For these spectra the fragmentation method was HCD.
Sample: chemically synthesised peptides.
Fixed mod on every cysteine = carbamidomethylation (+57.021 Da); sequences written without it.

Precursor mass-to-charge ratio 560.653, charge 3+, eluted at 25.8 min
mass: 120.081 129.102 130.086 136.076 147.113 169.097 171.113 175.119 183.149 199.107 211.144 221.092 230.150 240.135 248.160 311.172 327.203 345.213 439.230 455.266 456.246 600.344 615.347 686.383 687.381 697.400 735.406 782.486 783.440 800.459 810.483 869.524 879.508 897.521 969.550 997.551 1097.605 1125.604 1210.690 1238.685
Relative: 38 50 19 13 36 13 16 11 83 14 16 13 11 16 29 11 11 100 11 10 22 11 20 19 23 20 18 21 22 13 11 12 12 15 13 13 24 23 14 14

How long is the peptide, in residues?
17 residues in total.

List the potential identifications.
1. PLSSRVGISPAAAQPTK	very high

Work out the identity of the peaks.
147.11 y1 | 248.16 y2 | 345.21 y3 | 615.35 y6 | 686.38 y7 | 783.44 y8 | 735.41 y15++ | 211.14 b2 | 697.40 b7 | 810.48 b8 | 897.52 b9 | 129.10 y1-H2O | 130.09 y1-NH3 | 230.15 y2-H2O | 327.20 y3-H2O | 455.27 y4-H2O | 456.25 y4-NH3 | 879.51 b9-H2O | 183.15 a2 | 782.49 a8 | 869.52 a9 | 169.10 int. PA | 171.11 int. GI | 199.11 int. PT | 240.14 int. PAA | 311.17 int. PAAA | 439.23 int. PAAAQ

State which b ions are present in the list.
b2, b7, b8 and b9.

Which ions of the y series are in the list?
y1, y2, y3, y6, y7, y8 and y15.

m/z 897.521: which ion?
m/z 897.521, ion b9, the first 9 residues (PLSSRVGIS), charge 1+.